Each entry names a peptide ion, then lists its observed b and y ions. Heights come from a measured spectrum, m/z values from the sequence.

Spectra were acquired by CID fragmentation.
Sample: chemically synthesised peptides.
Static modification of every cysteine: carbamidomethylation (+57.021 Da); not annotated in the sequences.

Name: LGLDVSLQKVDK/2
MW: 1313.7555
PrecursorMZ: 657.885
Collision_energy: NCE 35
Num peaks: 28
262.1397 120 y2
284.1969 44 b3
361.2082 104 y3
365.7265 3 y6^2
399.2238 250 b4
409.2425 23 y7^2
458.7767 68 y8^2
477.7846 5 b9^2
489.3031 142 y4
498.2922 97 b5
516.2902 219 y9^2
527.3188 17 b10^2
572.8323 356 y10^2
584.8323 54 b11^2
585.3243 75 b6
601.3430 482 y11^2
617.3617 177 y5
698.4083 34 b7
730.4457 222 y6
817.4778 999 y7
826.4669 70 b8
916.5462 516 y8
954.5618 74 b9
1031.5731 279 y9
1053.6302 244 b10
1144.6572 28 y10
1168.6572 278 b11
1201.6787 15 y11

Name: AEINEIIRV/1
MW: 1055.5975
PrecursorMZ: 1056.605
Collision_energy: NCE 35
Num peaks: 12
314.1711 8 b3
387.2714 20 y3
428.2140 16 b4
500.3555 140 y4
557.2566 64 b5
629.3981 41 y5
670.3406 88 b6
743.4410 8 y6
783.4247 31 b7
856.5251 999 y7
939.5258 518 b8
985.5677 14 y8

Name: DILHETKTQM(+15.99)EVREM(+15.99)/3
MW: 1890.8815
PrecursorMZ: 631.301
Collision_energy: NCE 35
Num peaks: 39
226.1021 39 y3^2
229.1183 107 b2
240.1343 18 b4^2
295.0958 16 y2
340.1576 11 y5^2
342.2024 28 b3
355.1794 11 b6^2
413.6753 29 y6^2
419.2269 24 b7^2
451.1969 149 y3
469.7507 37 b8^2
477.7046 40 y7^2
479.2613 165 b4
528.2285 122 y8^2
550.2654 223 y4
592.2759 121 y9^2
607.2977 77 b10^2
608.3038 230 b5
642.7997 304 y10^2
671.8190 45 b11^2
679.3079 123 y5
707.3210 713 y11^2
709.3515 102 b6
721.3532 260 b12^2
775.8505 999 y12^2
799.4037 57 b13^2
826.3433 156 y6
832.3925 344 y13^2
837.4465 127 b7
863.9250 66 b14^2
938.4942 35 b8
954.4019 36 y7
1055.4496 54 y8
1066.5527 11 b9
1183.5446 9 y9
1213.5881 4 b10
1284.5923 12 y10
1342.6307 1 b11
1413.6349 2 y11

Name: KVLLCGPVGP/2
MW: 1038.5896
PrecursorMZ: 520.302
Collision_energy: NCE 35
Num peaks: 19
173.0921 340 y2
228.1707 38 b2
272.1605 13 y3
336.1991 19 b6^2
341.2547 151 b3
369.2133 79 y4
426.2347 606 y5
434.2597 59 b8^2
454.3388 556 b4
462.7704 252 b9^2
586.2654 435 y6
614.3694 478 b5
671.3909 92 b6
699.3494 297 y7
768.4437 27 b7
812.4335 108 y8
867.5121 999 b8
911.5019 55 y9
924.5335 419 b9

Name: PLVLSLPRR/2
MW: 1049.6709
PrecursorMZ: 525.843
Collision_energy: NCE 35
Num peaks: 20
175.1190 504 y1
211.1441 999 b2
271.1821 35 y4^2
310.2125 884 b3
314.6981 43 y5^2
331.2201 34 y2
371.2401 190 y6^2
420.7743 712 y7^2
423.2966 249 b4
428.2728 795 y3
477.3164 228 y8^2
510.3286 330 b5
541.3569 235 y4
623.4127 120 b6
628.3889 740 y5
720.4655 14 b7
741.4730 614 y6
840.5414 364 y7
876.5665 733 b8
953.6255 54 y8

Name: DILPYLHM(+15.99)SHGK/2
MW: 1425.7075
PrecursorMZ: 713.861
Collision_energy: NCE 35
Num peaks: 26
204.1343 4 y2
229.1183 61 b2
341.1932 10 y3
342.2024 34 b3
413.2054 9 y7^2
428.2252 32 y4
439.2551 9 b4
494.7371 13 y8^2
500.2520 2 b8^2
543.2635 999 y9^2
543.7681 999 b9^2
575.2606 46 y5
599.8055 323 y10^2
602.3184 18 b5
612.2975 14 b10^2
640.8082 32 b11^2
656.3475 100 y11^2
825.4036 63 y7
852.4614 32 b7
988.4669 36 y8
999.4968 24 b8
1085.5197 409 y9
1086.5288 102 b9
1198.6038 20 y10
1223.5878 22 b10
1280.6093 7 b11

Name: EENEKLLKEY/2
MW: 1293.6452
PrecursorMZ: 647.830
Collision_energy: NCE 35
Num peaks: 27
182.0812 10 y1
259.0925 35 b2
311.1237 97 y2
315.6401 1 b5^2
333.1971 1 y5^2
372.1821 21 b6^2
373.1354 17 b3
397.2445 13 y6^2
428.7242 59 b7^2
439.2187 453 y3
461.7658 10 y7^2
492.7717 58 b8^2
502.1780 78 b4
518.7873 362 y8^2
552.3028 251 y4
557.2930 999 b9^2
583.3086 182 y9^2
630.2729 477 b5
665.3868 181 y5
743.3570 167 b6
793.4818 314 y6
856.4411 458 b7
922.5244 71 y7
984.5360 347 b8
1036.5674 136 y8
1113.5786 33 b9
1165.6100 3 y9

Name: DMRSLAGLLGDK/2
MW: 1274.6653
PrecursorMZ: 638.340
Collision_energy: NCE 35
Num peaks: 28
247.0747 1 b2
262.1397 13 y2
319.1612 41 y3
337.1976 1 y7^2
366.1789 1 b7^2
403.1758 9 b3
422.7209 3 b8^2
432.2453 39 y4
437.2556 1 y9^2
479.2629 2 b9^2
490.2079 4 b4
515.3062 17 y10^2
545.3293 7 y5
565.2872 2 b11^2
580.8264 999 y11^2
602.3508 31 y6
603.2919 22 b5
673.3879 19 y7
674.3290 31 b6
731.3505 16 b7
786.4720 8 y8
844.4346 61 b8
873.5040 26 y9
957.5186 69 b9
1014.5401 43 b10
1029.6051 1 y10
1129.5670 62 b11
1160.6456 1 y11

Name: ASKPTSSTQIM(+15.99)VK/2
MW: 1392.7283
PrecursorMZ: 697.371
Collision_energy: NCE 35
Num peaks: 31
246.1812 8 y2
286.6556 2 b6^2
287.1714 33 b3
330.1716 1 b7^2
384.2242 7 b4
393.2166 32 y3
455.2391 1 y8^2
485.2718 10 b5
501.2667 7 b10^2
505.7630 1 y9^2
506.3007 23 y4
554.2894 101 y10^2
572.3038 15 b6
574.7844 4 b11^2
618.3369 306 y11^2
624.3187 6 b12^2
634.3593 19 y5
659.3359 12 b7
661.8528 36 y12^2
735.4069 40 y6
760.3835 10 b8
822.4390 68 y7
888.4421 19 b9
909.4710 65 y8
1001.5262 30 b10
1010.5187 48 y9
1107.5714 999 y10
1148.5616 29 b11
1235.6664 3 y11
1247.6300 29 b12
1322.6985 1 y12

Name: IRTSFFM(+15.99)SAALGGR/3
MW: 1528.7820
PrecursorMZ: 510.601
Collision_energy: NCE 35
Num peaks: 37
175.1190 28 y1
201.6266 19 y4^2
232.1404 66 y2
237.1452 12 y5^2
270.1924 25 b2
272.6637 26 y6^2
289.1619 766 y3
303.1739 8 b5^2
316.1797 36 y7^2
371.2401 13 b3
376.7081 38 b6^2
389.6974 98 y8^2
402.2459 536 y4
450.2258 340 b7^2
458.2722 22 b4
463.2317 110 y9^2
473.2831 999 y5
493.7419 183 b8^2
529.2604 348 b9^2
536.7659 19 y10^2
544.3202 109 y6
564.7789 329 b10^2
580.2819 8 y11^2
605.3406 97 b5
621.3210 999 b11^2
630.8057 22 y12^2
631.3522 306 y7
649.8317 93 b12^2
678.3425 20 b13^2
752.4090 120 b6
778.3876 40 y8
899.4444 30 b7
925.4560 4 y9
986.4764 11 b8
1057.5135 11 b9
1128.5507 22 b10
1159.5564 1 y11

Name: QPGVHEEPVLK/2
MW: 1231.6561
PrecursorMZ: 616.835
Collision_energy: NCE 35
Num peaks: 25
226.1186 45 b2
260.1373 19 b5^2
260.1969 19 y2
283.1401 38 b3
359.2653 478 y3
382.2085 22 b4
389.1799 12 b7^2
426.2347 33 y7^2
456.3181 79 y4
487.2405 44 b9^2
504.2797 246 y9^2
519.2674 15 b5
543.7825 412 b10^2
552.8060 999 y10^2
585.3607 56 y5
648.3100 7 b6
714.4033 79 y6
777.3526 17 b7
851.4622 77 y7
874.4053 159 b8
950.5306 7 y8
973.4738 20 b9
1007.5520 26 y9
1086.5579 49 b10
1104.6047 96 y10

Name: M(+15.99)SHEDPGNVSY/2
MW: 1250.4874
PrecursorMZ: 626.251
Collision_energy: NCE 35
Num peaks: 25
182.0812 37 y1
235.0747 2 b2
269.1132 434 y2
357.1316 1 b6^2
368.1816 91 y3
372.1336 5 b3
385.6423 3 b7^2
442.6638 144 b8^2
482.2245 9 y4
492.1980 581 b9^2
501.1762 21 b4
509.2173 5 y9^2
535.7140 999 b10^2
539.2460 4 y5
616.2031 256 b5
636.2988 197 y6
713.2559 6 b6
751.3257 14 y7
770.2774 24 b7
880.3683 4 y8
884.3203 239 b8
983.3887 807 b9
1017.4272 5 y9
1070.4208 52 b10
1104.4592 1 y10